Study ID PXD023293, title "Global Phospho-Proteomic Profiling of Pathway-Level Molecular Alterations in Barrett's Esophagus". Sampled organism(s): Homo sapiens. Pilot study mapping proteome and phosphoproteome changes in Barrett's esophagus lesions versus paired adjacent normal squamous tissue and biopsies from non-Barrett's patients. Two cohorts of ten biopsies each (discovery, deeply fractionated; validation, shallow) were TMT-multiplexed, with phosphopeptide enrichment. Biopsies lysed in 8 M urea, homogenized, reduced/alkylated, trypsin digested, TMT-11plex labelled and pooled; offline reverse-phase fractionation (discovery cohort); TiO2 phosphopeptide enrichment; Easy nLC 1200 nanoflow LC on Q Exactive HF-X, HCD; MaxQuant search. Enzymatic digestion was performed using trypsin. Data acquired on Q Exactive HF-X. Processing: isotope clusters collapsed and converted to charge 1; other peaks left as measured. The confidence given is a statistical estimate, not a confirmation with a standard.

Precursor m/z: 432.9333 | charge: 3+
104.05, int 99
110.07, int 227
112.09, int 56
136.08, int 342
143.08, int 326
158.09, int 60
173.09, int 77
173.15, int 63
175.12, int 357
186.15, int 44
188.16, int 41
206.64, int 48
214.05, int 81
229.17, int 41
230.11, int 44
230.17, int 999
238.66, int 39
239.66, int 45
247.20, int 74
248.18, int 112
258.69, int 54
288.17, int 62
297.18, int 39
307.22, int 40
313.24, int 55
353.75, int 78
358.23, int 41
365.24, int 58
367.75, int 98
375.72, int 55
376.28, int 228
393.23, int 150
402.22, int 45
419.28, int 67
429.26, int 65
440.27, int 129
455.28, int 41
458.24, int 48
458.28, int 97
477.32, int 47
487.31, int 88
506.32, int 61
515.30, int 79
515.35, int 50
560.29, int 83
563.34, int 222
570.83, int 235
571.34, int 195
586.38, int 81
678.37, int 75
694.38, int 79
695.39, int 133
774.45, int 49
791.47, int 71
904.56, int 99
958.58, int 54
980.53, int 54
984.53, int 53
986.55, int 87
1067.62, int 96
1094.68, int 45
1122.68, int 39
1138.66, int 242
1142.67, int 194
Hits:
- (tmt)-YIGMAK(tmt)R: 98%
Mods: a TMT 6/10/11-plex tag on the N-terminus and a TMT 6/10/11-plex tag on K6
Molecular formula: C53[13C]8H103N13[15N]2O13S
Calculated mass: 1295.7790 Da
Protein match: ADP-ribosylation factor-like protein 6-interacting protein 1 (ARL6IP1, Q15041)
Residues: 183-189
Fragment matches: 230.17: tag ion; 175.12: y1; 136.08: Imm-Y; 563.34: b3; 393.23: b1; 904.56: y6; 104.05: Imm-M; 586.38: y3-NH3; 694.38: b4; 791.47: y5; 506.32: b2; 158.09: y1-NH3; 365.24: a1; 112.09: Imm-R-NH3; 515.35: y2-NH3; 774.45: y5-NH3; 1094.68: a6; 1122.68: b6